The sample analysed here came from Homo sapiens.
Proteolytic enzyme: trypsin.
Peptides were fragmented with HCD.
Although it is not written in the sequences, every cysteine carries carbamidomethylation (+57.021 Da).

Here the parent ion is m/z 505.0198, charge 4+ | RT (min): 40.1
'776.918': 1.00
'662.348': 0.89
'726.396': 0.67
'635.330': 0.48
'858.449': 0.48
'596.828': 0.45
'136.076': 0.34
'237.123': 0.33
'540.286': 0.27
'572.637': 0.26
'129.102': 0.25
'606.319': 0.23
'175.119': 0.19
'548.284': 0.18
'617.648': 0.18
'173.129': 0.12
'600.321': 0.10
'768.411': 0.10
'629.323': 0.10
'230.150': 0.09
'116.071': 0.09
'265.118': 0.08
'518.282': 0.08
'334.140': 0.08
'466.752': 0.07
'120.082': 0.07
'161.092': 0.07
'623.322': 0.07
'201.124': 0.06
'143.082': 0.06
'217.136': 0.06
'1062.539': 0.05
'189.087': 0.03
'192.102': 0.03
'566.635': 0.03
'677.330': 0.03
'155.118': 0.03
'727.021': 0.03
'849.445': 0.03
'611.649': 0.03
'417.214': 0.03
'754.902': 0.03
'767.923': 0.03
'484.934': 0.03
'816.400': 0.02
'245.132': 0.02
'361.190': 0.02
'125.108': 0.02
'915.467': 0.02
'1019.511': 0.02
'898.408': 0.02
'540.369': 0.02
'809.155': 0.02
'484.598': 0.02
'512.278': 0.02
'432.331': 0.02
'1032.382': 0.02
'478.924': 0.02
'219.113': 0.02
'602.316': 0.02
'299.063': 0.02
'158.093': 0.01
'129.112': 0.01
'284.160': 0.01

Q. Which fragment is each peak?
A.
- imm F, 120.082
- imm Y, 136.076
- y(1)-17, 158.093
- ST-28 internal, 161.092
- a(2), 173.129
- y(1), 175.119
- ST internal, 189.087
- b(2), 201.124
- ML-28 internal, 217.136
- TK internal, 230.150
- TY-28 internal, 237.123
- ML internal, 245.132
- TY internal, 265.118
- b(3)-18, 284.160
- TKM internal, 361.190
- y(6)(2+), 417.214
- y(7)(2+), 466.752
- y(11)(3+), 484.598
- y(11)(3+)+i, 484.934
- y(12)(3+), 518.282
- y(8)(2+), 540.286
- y(4), 548.284
- y(13)(3+), 572.637
- y(9)(2+), 596.828
- y(14)(3+), 606.319
- y(15)(3+), 635.330
- y(10)(2+), 662.348
- y(5), 677.330
- y(11)(2+), 726.396
- y(12)-17(2+), 768.411
- y(12)(2+), 776.918
- y(6)-17, 816.400
- y(13)-18(2+), 849.445
- y(13)(2+), 858.449
- y(7)-17, 915.467
- y(8)-17, 1062.539

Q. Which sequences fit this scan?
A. LSTYTKMLFVREPFER
Match confidence: 99%

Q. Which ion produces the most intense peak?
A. The m/z 776.918 peak is y(12)(2+), meaning the last 12 residues (TKMLFVREPFER), charge 2+.

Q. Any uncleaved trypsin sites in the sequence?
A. Missed after K6 and R11; count 2.

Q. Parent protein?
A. Carbohydrate sulfotransferase 8 (CHST8, Q9H2A9), residues 248 to 263.

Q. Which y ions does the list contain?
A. y1, y4, y5, y6, y7, y8, y9, y10, y11, y12, y13, y14 and y15.